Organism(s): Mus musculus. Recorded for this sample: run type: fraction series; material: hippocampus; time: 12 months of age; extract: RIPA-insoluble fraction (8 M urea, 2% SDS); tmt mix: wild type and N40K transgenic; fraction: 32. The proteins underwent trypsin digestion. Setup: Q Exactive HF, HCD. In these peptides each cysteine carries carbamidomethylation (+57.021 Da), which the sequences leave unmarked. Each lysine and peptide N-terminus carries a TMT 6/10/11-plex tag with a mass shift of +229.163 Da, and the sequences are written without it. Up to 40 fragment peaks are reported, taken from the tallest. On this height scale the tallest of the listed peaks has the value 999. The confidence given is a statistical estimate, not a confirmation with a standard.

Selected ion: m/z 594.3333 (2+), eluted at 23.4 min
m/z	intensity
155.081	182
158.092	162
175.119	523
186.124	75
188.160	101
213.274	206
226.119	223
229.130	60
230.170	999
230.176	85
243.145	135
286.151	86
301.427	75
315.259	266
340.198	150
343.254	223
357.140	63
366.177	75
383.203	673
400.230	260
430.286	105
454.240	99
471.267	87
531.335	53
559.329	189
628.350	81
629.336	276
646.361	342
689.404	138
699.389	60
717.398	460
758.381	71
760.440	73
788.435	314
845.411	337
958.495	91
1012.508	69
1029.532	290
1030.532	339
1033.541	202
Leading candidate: ISESAAPGAR
P(correct): 99%
Mods: only the fixed ones; Theoretical neutral mass: 1186.6509 Da; Mass error: +1.0 ppm; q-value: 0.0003; Order not shown by the fragments: P7-A9
Peak identities:
155.081	182	int PG
158.092	162	y1-NH3
175.119	523	y1
186.124	75	?
188.160	101	?
213.274	206	?
226.119	223	int APG
229.130	60	y2-NH3
230.170	999	whole tag
230.176	85	?
243.145	135	?
286.151	86	y3-NH3
301.427	75	?
315.259	266	a1
340.198	150	?
343.254	223	b1
357.140	63	?
366.177	75	?
383.203	673	y4-NH3
400.230	260	y4
430.286	105	b2
454.240	99	y5-NH3
471.267	87	y5
531.335	53	a3
559.329	189	b3
628.350	81	b4-H2O
629.336	276	y7
646.361	342	b4
689.404	138	a5
699.389	60	b5-H2O
717.398	460	b5
758.381	71	y8
760.440	73	a6
788.435	314	b6
845.411	337	y9
958.495	91	?
1012.508	69	?
1029.532	290	?
1030.532	339	?
1033.541	202	?